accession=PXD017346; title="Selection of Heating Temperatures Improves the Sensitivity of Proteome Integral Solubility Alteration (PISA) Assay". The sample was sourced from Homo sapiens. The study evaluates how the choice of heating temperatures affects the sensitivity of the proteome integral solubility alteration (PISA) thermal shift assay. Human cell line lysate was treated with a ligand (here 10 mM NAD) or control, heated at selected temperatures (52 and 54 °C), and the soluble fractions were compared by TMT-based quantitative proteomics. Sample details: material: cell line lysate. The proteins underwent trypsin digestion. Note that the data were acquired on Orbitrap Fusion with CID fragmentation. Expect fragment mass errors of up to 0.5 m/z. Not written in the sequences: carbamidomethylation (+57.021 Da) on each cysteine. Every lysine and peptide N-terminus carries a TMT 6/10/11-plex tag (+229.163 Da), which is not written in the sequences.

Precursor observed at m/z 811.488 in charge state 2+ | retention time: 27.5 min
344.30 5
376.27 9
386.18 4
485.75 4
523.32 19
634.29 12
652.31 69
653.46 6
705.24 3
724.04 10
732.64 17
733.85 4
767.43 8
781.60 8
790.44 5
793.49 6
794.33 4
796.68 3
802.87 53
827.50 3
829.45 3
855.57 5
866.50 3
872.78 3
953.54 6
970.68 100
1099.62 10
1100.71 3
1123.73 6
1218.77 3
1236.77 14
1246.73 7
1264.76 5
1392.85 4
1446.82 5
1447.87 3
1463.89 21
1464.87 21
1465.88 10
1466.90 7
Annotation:
mz,ion
970.68,b7
652.31,y3
802.87,prec-18^2
523.32,y2
1236.77,y9
634.29,y3-18
1099.62,b8
376.27,y1
767.43,y4
1246.73,b9
953.54,b7-17
653.46,y3 isotope
1123.73,y8
855.57,b6
386.18,b1
1100.71,b8 isotope
827.50,a6
866.50,y5
Leading candidate: RLGSLVDEFK, probability 99%
Cleavages seen: 7 of 9; Source protein: X-ray repair cross-complementing protein 6 (XRCC6, P12956); Protein's organism: Homo sapiens; Measured neutral mass: 1620.961 Da; Residues the ladder does not order: G3-L5